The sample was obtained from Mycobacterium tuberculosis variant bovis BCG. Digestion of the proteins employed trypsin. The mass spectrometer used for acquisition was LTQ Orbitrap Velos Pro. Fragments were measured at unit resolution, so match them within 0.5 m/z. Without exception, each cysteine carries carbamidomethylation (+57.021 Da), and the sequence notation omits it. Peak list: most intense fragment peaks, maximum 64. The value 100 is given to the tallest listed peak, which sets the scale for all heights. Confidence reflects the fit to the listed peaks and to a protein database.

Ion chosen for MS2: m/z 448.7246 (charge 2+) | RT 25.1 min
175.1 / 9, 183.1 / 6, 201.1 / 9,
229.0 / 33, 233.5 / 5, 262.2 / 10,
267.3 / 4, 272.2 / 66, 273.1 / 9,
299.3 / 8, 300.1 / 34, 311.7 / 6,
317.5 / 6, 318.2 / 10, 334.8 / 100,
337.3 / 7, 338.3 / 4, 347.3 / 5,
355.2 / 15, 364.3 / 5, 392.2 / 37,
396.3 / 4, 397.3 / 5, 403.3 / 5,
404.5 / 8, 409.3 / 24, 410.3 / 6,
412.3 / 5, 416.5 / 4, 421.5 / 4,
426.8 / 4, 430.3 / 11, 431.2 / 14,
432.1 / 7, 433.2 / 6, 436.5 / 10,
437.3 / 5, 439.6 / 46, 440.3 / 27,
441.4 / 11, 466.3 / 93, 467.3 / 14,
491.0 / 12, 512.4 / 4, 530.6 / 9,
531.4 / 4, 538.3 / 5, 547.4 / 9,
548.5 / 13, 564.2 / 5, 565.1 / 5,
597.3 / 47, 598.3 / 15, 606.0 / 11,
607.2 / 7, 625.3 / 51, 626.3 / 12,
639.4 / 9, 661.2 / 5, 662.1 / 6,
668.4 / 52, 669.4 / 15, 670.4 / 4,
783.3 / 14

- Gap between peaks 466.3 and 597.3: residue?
  gap=131.0; residue=methionine (M); residue mass=131.0

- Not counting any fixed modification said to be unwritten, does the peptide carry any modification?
  Nope.

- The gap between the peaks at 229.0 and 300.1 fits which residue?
  gap=71.1; residue=alanine (A); residue mass=71.0

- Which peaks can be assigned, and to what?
  175.1: y1, 409.3: y3, 466.3: y4, 597.3: y5, 299.3: y5²⁺, 668.4: y6, 334.8: y6²⁺, 783.3: y7, 229.0: b2, 300.1: b3, 431.2: b4, 625.3: b6, 201.1: a2, 272.2: y2 or a3, 392.2: y7²⁺ or y3-NH3, 439.6: p-H2O²⁺, 410.3: y3 isotope, 467.3: y4 isotope, 598.3: y5 isotope, 626.3: b6 isotope, 669.4: y6 isotope

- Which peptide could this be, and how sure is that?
  LDAMGHPR (confident)